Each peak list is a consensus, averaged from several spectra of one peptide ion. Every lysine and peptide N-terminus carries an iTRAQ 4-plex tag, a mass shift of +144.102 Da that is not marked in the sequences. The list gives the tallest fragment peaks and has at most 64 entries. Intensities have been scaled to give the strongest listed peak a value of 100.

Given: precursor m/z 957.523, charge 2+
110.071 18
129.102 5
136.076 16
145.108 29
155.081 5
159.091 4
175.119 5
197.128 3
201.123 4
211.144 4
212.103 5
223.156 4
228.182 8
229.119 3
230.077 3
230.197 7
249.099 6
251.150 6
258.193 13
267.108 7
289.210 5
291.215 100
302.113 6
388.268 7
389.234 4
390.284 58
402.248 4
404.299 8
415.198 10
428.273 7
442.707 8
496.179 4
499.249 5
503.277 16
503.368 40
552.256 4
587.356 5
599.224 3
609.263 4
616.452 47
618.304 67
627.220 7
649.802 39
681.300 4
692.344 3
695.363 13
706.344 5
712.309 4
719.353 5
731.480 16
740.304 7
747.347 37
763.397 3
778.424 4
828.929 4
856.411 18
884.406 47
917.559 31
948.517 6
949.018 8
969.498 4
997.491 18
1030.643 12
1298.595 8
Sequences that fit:
1. IMNDEHIWDILVK | 0.99
Modifications: only the fixed ones
Elemental formula: C82[13C]6H140N20[15N]2O23S
Intensity explained: 84%
Fragment matches: 110.07 = imm. H; 145.11 = cleaved tag; 159.09 = imm. W; 201.12 = internal-DI-CO; 223.16 = internal-HI-CO; 229.12 = internal-DI; 230.08 = internal-ND; 230.20 = a1; 249.10 = internal-EH-H2O; 251.15 = internal-HI; 258.19 = b1; 267.11 = internal-EH; 291.22 = y1; 302.11 = internal-WD; 389.23 = b2; 390.28 = y2; 415.20 = internal-IWD; 442.71 = b6^2; 496.18 = internal-NDEH; 499.25 = b7^2; 503.28 = b3; 503.37 = y3; 552.26 = internal-HIWD; 616.45 = y4; 618.30 = b4; 649.80 = b9^2; 706.34 = b10^2; 719.35 = a5; 731.48 = y5; 747.35 = b5; 828.93 = y12^2; 856.41 = a6; 884.41 = b6; 917.56 = y6; 948.52 = precursor-H2O^2; 949.02 = precursor-NH3^2; 969.50 = a7; 997.49 = b7; 1030.64 = y7; 1298.60 = b9

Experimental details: Species of origin: Plasmodium falciparum. Frag. method: HCD.